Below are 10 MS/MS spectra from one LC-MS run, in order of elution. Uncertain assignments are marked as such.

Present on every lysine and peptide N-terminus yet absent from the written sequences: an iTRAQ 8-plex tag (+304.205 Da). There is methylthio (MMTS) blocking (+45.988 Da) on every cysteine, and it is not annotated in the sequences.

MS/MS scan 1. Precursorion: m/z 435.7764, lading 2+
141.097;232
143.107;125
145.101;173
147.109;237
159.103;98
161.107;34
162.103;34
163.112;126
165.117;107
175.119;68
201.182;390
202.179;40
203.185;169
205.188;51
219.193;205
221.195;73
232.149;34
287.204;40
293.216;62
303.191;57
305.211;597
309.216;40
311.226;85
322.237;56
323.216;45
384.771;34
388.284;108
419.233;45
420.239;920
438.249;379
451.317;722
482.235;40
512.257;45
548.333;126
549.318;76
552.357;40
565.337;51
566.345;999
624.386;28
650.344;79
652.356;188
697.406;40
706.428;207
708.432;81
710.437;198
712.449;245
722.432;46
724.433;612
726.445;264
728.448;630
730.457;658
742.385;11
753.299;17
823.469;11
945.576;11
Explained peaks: no ion series assigned
Match: unassigned

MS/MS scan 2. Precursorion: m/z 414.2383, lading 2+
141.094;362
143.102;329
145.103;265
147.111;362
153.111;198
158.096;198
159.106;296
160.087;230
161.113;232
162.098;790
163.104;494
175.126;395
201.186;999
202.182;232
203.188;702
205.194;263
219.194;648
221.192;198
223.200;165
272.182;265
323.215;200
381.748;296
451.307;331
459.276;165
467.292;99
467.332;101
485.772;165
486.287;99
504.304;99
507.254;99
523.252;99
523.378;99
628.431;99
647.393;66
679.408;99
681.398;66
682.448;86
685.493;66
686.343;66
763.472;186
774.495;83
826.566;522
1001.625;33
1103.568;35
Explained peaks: no ion series assigned
Match: no reliable match

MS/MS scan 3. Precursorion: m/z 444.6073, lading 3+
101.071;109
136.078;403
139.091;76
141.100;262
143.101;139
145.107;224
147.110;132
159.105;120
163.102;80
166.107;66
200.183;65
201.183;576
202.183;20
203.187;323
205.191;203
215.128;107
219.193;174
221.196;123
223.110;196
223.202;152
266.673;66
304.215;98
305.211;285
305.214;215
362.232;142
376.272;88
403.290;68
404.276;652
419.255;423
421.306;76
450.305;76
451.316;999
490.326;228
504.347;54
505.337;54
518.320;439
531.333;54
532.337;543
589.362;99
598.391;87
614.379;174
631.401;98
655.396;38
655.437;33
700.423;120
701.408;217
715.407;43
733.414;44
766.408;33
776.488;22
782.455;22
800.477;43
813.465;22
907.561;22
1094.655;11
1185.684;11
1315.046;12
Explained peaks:
- 451.316: y1
- 518.320: b3
- 419.255: b2
- 305.211: cleaved tag
- 490.326: a3
- 362.232: b1
- 589.362: b4
- 598.391: y2
- 733.414: b6
- 715.407: b6-H2O
- 655.396: y3
- 813.465: y5
Match: GGVASGFK picked at isotope +1
ID confidence: very likely
Other candidates: none

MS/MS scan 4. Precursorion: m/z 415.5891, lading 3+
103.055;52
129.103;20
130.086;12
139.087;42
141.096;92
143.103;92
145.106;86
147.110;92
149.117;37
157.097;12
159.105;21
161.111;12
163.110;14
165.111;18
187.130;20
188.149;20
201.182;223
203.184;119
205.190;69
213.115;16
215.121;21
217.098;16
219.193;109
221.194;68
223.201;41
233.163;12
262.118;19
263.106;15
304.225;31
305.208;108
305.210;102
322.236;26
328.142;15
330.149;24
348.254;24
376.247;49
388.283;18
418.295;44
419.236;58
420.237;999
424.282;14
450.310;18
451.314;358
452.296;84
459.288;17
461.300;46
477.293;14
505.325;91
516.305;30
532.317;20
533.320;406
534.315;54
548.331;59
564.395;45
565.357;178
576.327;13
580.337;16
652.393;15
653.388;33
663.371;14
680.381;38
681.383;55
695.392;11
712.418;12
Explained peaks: no ion series assigned
Match: unassigned

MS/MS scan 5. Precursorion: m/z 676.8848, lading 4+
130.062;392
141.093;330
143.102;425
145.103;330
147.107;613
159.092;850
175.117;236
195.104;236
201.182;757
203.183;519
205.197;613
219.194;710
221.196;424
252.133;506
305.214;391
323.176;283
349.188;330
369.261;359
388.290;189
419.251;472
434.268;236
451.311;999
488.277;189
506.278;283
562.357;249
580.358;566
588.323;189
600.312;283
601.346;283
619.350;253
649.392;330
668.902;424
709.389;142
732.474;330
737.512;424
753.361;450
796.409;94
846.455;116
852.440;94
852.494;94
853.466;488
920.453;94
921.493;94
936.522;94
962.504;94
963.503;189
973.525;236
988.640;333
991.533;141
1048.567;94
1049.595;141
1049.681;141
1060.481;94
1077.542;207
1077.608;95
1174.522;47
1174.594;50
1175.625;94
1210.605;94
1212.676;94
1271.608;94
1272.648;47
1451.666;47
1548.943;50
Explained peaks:
- 753.361: y6
- 668.902: b8++
- 737.512: b1
- 369.261: b1++
- 988.640: b4
- 175.117: y1
- 1077.542: y9
- 852.440: y7
- 1174.594: y10
Match: KPPGPPPGPPPPQVVQMYGR
ID confidence: very likely
Other candidates: none

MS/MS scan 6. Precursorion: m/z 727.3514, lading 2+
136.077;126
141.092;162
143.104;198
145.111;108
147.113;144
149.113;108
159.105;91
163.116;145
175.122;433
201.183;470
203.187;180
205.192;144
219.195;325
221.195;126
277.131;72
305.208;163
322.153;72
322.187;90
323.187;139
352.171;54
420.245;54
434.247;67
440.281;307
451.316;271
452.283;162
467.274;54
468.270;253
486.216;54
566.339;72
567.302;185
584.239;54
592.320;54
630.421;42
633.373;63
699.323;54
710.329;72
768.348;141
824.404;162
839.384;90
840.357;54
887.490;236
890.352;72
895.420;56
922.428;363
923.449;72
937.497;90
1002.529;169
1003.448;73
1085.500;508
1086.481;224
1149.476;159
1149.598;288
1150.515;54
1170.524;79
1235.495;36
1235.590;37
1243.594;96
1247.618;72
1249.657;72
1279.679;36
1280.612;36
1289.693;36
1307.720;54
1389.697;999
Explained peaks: no ion series assigned
Match: no peptide assigned

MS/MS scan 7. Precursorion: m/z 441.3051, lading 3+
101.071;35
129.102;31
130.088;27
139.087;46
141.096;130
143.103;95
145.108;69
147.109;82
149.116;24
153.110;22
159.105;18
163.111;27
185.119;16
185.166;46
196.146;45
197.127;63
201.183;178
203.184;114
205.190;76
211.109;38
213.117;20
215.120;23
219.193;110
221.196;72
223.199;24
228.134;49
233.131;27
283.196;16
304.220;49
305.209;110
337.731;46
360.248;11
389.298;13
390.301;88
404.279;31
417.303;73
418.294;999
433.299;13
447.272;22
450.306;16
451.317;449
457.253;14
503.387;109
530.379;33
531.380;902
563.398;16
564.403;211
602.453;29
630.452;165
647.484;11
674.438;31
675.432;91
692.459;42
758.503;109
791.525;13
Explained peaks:
- 418.294: b1
- 531.380: b2
- 451.317: y1
- 564.403: y2
- 305.209: cleaved tag
- 758.503: b5
- 503.387: a2
- 390.301: a1
- 228.134: GAV internal
- 791.525: y5
Match: IIGAVLK
ID confidence: long shot
Other candidates: none

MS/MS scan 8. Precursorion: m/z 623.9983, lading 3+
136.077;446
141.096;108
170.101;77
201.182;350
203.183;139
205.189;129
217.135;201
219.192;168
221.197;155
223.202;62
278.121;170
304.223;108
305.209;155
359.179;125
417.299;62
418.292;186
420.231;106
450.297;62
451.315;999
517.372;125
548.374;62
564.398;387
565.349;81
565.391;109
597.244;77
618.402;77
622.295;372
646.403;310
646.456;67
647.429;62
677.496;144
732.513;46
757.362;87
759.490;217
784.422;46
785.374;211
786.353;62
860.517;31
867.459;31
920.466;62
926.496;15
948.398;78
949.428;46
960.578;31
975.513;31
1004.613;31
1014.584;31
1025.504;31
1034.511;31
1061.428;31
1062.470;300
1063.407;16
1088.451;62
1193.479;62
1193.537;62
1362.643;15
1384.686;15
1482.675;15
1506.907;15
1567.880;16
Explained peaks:
- 451.315: y1
- 136.077: Imm-Y
- 564.398: y2
- 622.295: b3
- 1062.470: b6
- 785.374: b4
- 677.496: y3
- 757.362: a4
Match: DSDYYNMLLK
ID confidence: very likely
Other candidates: none

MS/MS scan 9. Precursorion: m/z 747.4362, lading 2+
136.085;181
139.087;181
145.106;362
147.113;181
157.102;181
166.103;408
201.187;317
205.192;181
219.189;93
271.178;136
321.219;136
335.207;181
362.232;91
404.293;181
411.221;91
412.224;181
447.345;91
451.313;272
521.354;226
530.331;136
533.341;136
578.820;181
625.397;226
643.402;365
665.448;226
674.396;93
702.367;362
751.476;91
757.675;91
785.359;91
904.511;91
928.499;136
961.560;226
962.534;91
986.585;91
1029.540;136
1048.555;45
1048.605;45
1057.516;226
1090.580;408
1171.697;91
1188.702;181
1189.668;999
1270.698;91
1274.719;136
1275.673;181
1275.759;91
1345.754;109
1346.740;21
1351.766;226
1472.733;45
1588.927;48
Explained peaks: no ion series assigned
Match: no confident match

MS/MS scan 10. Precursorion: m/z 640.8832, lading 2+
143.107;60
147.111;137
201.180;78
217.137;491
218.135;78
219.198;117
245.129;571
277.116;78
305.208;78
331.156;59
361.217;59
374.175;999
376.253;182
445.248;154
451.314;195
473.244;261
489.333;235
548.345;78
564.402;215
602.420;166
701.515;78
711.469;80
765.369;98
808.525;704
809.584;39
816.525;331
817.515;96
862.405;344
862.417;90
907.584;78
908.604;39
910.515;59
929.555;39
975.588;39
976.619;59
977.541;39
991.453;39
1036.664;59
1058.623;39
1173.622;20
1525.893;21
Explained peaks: no ion series assigned
Match: no reliable match

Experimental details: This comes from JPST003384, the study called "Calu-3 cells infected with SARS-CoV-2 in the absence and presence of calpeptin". This one is from Homo sapiens. The study examines how the proteome of the human lung adenocarcinoma cell line Calu-3 changes on SARS-CoV-2 infection. Infection was done with and without calpeptin, a cysteine protease inhibitor that acts on the viral protease Mpro and on host cathepsin L and calpain. Each sample was fractionated, apparently by cation exchange, and the fractions were analysed by LC-MS/MS. Sample conditions: strain: Calu-3; material: cells. Cleavage enzyme: trypsin. The instrument used was TripleTOF 5600.